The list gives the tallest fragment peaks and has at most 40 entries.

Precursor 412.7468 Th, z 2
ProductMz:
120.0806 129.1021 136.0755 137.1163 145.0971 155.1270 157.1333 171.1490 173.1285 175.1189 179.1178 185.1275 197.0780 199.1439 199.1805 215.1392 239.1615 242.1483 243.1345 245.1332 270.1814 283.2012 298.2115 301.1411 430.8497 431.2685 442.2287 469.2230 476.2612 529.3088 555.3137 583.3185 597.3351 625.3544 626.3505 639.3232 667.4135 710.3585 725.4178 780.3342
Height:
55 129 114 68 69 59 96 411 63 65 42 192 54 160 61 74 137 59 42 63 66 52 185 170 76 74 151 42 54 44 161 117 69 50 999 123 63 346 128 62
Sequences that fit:
1. VVALAEGR(+10)	99%
Formula: C29[13C]6H63N7[15N]4O11
Backbone bonds with an ion: 6 of 7
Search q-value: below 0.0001
Protein: ADP-ribosylation factor GTPase-activating protein 1 (ARFGAP1, Q8N6T3)
Protein positions: 115-122
Protein's organism: Homo sapiens
Order taken from the database: A5-E6
Annotation:
- a2, 171.1490
- y1, 185.1275
- b2, 199.1439
- y2, 242.1483
- b3, 270.1814
- y4, 442.2287
- y5, 555.3137
- y6, 626.3505
- y7, 725.4178

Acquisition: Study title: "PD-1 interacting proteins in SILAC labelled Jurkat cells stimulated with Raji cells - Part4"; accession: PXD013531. Species sampled: Homo sapiens. Sample conditions: strain: Jurkat T cells with heavy-labelled Raji B cells; material: PD-1-OST affinity-purified complexes from cell lysate; extract: Strep-Tactin affinity purification. The digest was prepared with trypsin. Instrument = Orbitrap Fusion Lumos. Processing: isotope clusters collapsed and converted to charge 1; other peaks left as measured.